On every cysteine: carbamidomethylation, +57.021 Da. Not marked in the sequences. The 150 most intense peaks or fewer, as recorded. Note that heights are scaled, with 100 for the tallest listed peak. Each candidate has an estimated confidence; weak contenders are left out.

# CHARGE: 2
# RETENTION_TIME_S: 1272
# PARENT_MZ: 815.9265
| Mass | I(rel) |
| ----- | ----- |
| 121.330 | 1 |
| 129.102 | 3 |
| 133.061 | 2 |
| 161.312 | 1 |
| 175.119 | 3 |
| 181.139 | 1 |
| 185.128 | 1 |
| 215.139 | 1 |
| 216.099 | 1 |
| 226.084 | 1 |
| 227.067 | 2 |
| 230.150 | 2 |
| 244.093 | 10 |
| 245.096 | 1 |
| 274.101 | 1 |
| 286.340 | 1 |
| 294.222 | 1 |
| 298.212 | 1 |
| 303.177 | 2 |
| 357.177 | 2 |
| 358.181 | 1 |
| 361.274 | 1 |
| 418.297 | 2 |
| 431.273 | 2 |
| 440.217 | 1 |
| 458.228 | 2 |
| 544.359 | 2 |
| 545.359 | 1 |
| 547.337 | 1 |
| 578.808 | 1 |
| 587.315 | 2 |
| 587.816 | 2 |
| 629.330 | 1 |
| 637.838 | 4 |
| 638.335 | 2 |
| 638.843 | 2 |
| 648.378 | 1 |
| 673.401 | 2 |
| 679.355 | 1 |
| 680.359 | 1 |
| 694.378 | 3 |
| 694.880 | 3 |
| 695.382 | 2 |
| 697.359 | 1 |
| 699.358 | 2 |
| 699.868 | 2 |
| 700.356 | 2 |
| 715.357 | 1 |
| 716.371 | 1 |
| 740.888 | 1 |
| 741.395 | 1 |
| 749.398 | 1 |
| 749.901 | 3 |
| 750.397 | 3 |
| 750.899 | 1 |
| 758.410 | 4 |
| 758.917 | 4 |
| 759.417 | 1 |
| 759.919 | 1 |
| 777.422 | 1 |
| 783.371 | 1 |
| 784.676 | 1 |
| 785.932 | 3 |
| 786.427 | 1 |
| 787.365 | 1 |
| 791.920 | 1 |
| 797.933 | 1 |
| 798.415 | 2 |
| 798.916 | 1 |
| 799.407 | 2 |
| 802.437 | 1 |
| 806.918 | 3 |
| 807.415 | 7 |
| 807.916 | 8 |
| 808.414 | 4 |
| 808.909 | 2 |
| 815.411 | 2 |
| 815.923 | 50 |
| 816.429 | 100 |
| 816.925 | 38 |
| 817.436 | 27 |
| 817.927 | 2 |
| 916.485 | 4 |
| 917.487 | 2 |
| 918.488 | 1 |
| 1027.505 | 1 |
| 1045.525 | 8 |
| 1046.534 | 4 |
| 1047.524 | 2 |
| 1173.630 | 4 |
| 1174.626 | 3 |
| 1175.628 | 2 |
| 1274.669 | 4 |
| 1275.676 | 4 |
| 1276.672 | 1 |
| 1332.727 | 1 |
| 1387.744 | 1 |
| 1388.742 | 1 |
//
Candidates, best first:
  DQLTKENEELKQR | high, 99%
Elemental formula: C67H115N21O26
Calculated mass: 1629.8322 Da
Precursor mass error: +3.8 ppm
Intensity explained: 47%
Cleavages seen: 12 of 12
Stretches of unproven order: none
What each peak is:
y1+	175.119
int LT	215.139
a2+	216.099
b2-H2O+	226.084
b2-NH3+	227.067
int TK	230.150
b2+	244.093
b2+ isotope	245.096
y2+	303.177
b3+	357.177
b3+ isotope	358.181
y3+	431.273
b4-H2O+	440.217
b4+	458.228
y4+	544.359
y4+ isotope	545.359
y9-NH3++	578.808
y9++	587.315
y9++ isotope	587.816
y10-NH3++	629.330
y10++	637.838
y10++ isotope	638.335
y5+	673.401
y11++	694.378
y11++ isotope	694.880
y11++ 2nd isotope	695.382
b6-H2O+	697.359
b6+	715.357
y12-H2O++	749.398
y12-NH3++	749.901
y12-NH3++ isotope	750.397
y12-NH3++ 2nd isotope	750.899
y12++	758.410
y12++ isotope	758.917
y12++ 2nd isotope	759.417
y12++ 3rd isotope	759.919
y6+	802.437
precursor-H2O++	806.918
precursor-NH3++	807.415
precursor-NH3++ isotope	807.916
precursor-NH3++ 2nd isotope	808.414
precursor-NH3++ 3rd isotope	808.909
precursor++	815.923
y7+	916.485
y7+ isotope	917.487
y7+ 2nd isotope	918.488
y8-H2O+	1027.505
y8+	1045.525
y8+ isotope	1046.534
y9+	1173.630
y9+ isotope	1174.626
y9+ 2nd isotope	1175.628
y10+	1274.669
y10+ isotope	1275.676
y10+ 2nd isotope	1276.672
y11+	1387.744
y11+ isotope	1388.742

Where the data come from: Sample organism: Homo sapiens. The sample: extract: whole proteome; method: triplex SILAC (light/medium/heavy), basic reversed-phase fractionation, Q Exactive; silac mix: light DMSO, medium lenalidomide 1 uM, heavy lenalidomide 10 uM; fraction: 06. Cleavage enzyme: trypsin. Fragmentation was done with HCD.